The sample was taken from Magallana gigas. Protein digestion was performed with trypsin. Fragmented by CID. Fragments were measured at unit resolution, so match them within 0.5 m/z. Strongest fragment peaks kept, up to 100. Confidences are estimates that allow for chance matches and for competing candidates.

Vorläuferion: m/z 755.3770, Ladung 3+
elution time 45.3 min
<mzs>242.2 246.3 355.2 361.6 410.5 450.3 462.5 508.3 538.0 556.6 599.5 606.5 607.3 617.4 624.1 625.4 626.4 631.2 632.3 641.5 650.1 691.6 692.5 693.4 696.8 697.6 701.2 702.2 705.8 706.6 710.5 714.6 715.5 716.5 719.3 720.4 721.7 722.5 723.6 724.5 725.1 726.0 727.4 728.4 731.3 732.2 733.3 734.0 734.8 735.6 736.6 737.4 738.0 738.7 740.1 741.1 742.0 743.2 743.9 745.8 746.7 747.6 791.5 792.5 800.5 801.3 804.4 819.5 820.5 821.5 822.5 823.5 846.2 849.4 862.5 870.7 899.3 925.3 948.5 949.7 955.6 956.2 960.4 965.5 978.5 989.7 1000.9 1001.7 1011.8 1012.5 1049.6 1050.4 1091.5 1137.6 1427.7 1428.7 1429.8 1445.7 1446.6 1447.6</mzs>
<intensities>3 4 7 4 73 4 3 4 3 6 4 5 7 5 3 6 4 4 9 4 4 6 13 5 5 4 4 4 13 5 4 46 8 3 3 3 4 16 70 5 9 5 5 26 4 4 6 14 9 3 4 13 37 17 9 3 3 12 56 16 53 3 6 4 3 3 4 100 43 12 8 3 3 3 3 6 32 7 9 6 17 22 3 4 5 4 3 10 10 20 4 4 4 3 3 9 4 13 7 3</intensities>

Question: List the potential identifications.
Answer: QLIIGVNKM[Oxidation]DSTEPPYSEAR
How sure: 99%

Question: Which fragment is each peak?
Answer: 246.3 is y2, 625.4 is y5, 722.5 is y6, 819.5 is y7, 410.5 is y7++, 948.5 is y8, 1049.6 is y9, 899.3 is y16++, 955.6 is y17++, 1011.8 is y18++, 242.2 is b2, 355.2 is b3, 738.7 is b7, 1445.7 is b13, 723.6 is b13++, 450.3 is b4-H2O, 606.5 is b6-H2O, 714.6 is b13-H2O++, 949.7 is y8 iso1, 1446.6 is b13 iso1

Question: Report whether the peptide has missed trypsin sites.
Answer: n = 1; after K8.